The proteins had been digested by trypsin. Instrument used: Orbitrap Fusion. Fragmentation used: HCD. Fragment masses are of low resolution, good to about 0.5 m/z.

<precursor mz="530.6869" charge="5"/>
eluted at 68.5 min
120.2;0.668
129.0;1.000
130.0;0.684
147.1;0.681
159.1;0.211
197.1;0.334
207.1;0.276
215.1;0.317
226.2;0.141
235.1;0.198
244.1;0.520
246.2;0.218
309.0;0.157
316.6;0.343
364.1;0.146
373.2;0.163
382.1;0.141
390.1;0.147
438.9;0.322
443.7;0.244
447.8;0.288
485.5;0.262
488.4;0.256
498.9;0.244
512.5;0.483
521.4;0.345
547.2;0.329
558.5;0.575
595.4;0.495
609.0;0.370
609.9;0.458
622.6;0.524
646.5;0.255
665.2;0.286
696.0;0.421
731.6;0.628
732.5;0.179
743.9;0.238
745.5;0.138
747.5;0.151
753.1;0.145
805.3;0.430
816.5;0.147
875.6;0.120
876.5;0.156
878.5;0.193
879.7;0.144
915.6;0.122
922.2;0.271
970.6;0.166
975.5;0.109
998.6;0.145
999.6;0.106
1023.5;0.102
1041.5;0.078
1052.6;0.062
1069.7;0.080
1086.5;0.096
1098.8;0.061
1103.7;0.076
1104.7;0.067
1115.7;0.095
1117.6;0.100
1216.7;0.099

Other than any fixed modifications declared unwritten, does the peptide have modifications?
No, there is none to report.

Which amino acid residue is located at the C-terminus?
Lysine [K].

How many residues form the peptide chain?
Residue count: 22.

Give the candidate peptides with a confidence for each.
SGQHHIFSFFAFKENRLPLFVK [0.99]

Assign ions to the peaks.
120.2  imm(F)
129.0  y(1)-H2O
147.1  y(1)
246.2  y(2)
382.1  a(4)
447.8  b(8)(2+)
488.4  y(4)-H2O or y(12)(3+)
512.5  b(13)(3+)
521.4  b(9)(2+)
547.2  b(5)
558.5  y(9)(2+)
622.6  y(10)(2+)
696.0  y(11)(2+)
731.6  y(12)(2+)
805.3  y(13)(2+)
876.5  b(8)-H2O
878.5  y(14)(2+)
922.2  y(15)(2+)
1023.5  b(9)-H2O
1041.5  b(9)
1098.8  y(9)-NH3
1115.7  y(9)

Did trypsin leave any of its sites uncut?
Missed sites: 2, after K13 and R16.

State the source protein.
Ankyrin-2 (Ank2, Q8C8R3), residues 1362 to 1383.